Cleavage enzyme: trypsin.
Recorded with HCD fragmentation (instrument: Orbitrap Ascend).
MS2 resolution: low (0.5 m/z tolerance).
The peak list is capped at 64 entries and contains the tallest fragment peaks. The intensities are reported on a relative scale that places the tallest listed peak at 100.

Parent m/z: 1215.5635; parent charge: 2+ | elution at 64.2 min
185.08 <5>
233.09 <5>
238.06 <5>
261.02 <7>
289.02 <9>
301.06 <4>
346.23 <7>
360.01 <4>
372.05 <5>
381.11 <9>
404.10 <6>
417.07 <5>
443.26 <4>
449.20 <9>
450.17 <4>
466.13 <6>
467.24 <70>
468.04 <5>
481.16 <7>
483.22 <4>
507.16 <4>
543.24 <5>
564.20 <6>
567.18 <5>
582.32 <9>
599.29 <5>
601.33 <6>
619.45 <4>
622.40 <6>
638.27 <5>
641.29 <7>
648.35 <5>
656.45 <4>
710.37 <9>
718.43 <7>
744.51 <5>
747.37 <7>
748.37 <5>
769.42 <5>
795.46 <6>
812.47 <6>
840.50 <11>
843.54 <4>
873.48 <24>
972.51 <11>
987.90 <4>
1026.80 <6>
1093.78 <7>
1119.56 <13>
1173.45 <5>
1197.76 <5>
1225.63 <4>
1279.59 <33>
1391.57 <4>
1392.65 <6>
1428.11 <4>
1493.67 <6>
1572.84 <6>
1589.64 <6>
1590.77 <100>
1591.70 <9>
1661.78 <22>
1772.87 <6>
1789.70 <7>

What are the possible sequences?
FLYGC[+57.0215]QAPTIC[+57.0215]FVYQDPQGR[+10.0083]
Assignment confidence: very strong, 99%
Competing matches: nothing close

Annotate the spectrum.
185.08 = y1, 467.24 = y4, 582.32 = y5, 710.37 = y6, 873.48 = y7, 972.51 = y8, 1119.56 = y9, 1279.59 = y10, 1392.65 = y11, 1493.67 = y12, 747.37 = y12^2, 1590.77 = y13, 1661.78 = y14, 261.02 = b2, 481.16 = b4, 641.29 = b5, 769.42 = b6, 840.50 = b7, 449.20 = y4-H2O, 564.20 = y5-H2O, 1572.84 = y13-H2O, 1772.87 = y15-NH3, 233.09 = a2, 812.47 = a7, 1591.70 = y13 iso1